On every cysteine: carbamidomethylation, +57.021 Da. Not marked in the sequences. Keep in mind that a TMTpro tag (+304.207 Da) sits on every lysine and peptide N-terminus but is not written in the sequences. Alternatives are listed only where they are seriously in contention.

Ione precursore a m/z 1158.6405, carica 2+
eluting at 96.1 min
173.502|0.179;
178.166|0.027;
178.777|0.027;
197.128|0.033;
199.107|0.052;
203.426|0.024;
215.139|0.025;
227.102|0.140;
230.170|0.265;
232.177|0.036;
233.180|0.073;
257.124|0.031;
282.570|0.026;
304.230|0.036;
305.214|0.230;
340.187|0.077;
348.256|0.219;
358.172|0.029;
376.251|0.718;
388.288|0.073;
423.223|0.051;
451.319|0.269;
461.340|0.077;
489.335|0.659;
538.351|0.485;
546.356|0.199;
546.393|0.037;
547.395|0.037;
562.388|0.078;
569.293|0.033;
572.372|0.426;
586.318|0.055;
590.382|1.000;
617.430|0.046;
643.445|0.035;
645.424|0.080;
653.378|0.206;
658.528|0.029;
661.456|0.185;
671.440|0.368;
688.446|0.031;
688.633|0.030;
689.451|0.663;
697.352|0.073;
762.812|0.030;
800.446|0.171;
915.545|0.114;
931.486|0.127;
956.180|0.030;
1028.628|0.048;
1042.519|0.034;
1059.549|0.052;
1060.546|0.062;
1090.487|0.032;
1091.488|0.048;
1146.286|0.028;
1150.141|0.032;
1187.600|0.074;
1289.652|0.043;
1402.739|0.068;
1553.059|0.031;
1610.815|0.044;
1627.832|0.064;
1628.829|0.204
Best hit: ALTVPELTQQMFDSK
Confidence: 99%
Close rivals: -
Precursor error: -1.2 ppm
Measured neutral mass: 2315.266 Da
Residues whose order the peaks leave open: P5-E6
Annotation: 590.382 b3 | 376.251 b1 | 689.451 b4 | 489.335 b2 | 538.351 y2 | 572.372 b3-H2O | 671.440 b4-H2O | 451.319 y1 | 305.214 cleaved tag | 348.256 a1 | 653.378 y3 | 661.456 a4 | 800.446 y4 | 227.102 int. PE | 931.486 y5 | 915.545 b6 | 562.388 a3 | 461.340 a2 | 340.187 int. PEL | 1187.600 y7 | 697.352 int. PELTQQ | 1627.832 y11 | 1060.546 y6 M+1 | 199.107 int. PE-CO | 1059.549 y6 | 1028.628 b7 | 1610.815 y11-NH3 | 1042.519 y6-NH3 | 197.128 int. VP | 569.293 int. PELTQ | 257.124 int. QQ | 358.172 int. TQQ | 215.139 int. LT

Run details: Species of origin: Rattus norvegicus. The enzyme used for digestion was trypsin. MS instrument: Orbitrap Fusion | fragmentation: HCD.